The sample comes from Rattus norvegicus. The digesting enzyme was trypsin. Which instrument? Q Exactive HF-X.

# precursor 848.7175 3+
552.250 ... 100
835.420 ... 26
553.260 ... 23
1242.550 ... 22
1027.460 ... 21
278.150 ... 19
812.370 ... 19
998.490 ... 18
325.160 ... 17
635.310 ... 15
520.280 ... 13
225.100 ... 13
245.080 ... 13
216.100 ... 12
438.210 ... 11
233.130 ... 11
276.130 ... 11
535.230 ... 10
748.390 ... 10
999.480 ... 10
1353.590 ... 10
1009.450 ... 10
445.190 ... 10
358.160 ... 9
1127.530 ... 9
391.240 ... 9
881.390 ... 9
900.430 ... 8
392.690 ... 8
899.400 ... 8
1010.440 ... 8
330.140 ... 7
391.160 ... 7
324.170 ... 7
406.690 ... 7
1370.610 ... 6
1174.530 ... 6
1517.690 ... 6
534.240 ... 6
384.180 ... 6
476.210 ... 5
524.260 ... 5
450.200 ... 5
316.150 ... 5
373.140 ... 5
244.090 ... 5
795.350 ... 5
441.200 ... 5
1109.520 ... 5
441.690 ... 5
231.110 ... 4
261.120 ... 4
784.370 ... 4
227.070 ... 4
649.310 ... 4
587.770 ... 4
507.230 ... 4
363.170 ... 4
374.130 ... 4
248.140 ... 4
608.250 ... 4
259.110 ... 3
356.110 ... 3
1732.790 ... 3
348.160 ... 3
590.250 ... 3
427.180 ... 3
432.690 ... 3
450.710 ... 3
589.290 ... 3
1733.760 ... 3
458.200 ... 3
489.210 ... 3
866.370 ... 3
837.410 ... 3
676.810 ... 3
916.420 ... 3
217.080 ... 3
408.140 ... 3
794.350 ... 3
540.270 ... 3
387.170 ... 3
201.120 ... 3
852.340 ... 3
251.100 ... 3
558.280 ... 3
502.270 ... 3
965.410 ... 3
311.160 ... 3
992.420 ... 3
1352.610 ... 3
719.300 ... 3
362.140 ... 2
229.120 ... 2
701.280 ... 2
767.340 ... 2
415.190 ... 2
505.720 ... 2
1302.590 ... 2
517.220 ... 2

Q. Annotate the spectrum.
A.
m/z 216.100: int(SQ)
m/z 225.100: b_2
m/z 229.120: int(LD)
m/z 278.150: y_2
m/z 316.150: b_6-H2O++
m/z 324.170: b_3
m/z 325.160: b_6++
m/z 358.160: int(LDE)
m/z 363.170: int(SQF)
m/z 391.160: int(FQD)
m/z 391.240: y_3
m/z 406.690: b_7++
m/z 408.140: int(DEY)
m/z 438.210: b_4
m/z 441.200: b_8-H2O++
m/z 441.690: b_8-NH3++
m/z 450.200: b_8++
m/z 489.210: int(NNPY)
m/z 502.270: y_4-H2O
m/z 505.720: b_9-NH3++
m/z 520.280: y_4
m/z 524.260: a_5
m/z 534.240: b_5-H2O
m/z 535.230: b_5-NH3
m/z 552.250: b_5
m/z 587.770: b_10++
m/z 635.310: y_5
m/z 649.310: b_6
m/z 676.810: y_11-H2O++
m/z 748.390: y_6
m/z 784.370: a_7
m/z 794.350: b_7-H2O
m/z 795.350: b_7-NH3
m/z 812.370: b_7
m/z 835.420: y_7
m/z 881.390: b_8-H2O
m/z 899.400: b_8
m/z 998.490: y_8
m/z 1009.450: b_9-H2O
m/z 1010.440: b_9-NH3
m/z 1027.460: b_9
m/z 1109.520: y_9-H2O
m/z 1127.530: y_9
m/z 1174.530: b_10
m/z 1242.550: y_10
m/z 1302.590: b_11
m/z 1352.610: y_11-H2O
m/z 1353.590: y_11-NH3
m/z 1370.610: y_11
m/z 1517.690: y_12
m/z 1732.790: y_14

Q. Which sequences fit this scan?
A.
1. HSVNNPYSQFQDEYSLDEIMK (firm, 99%)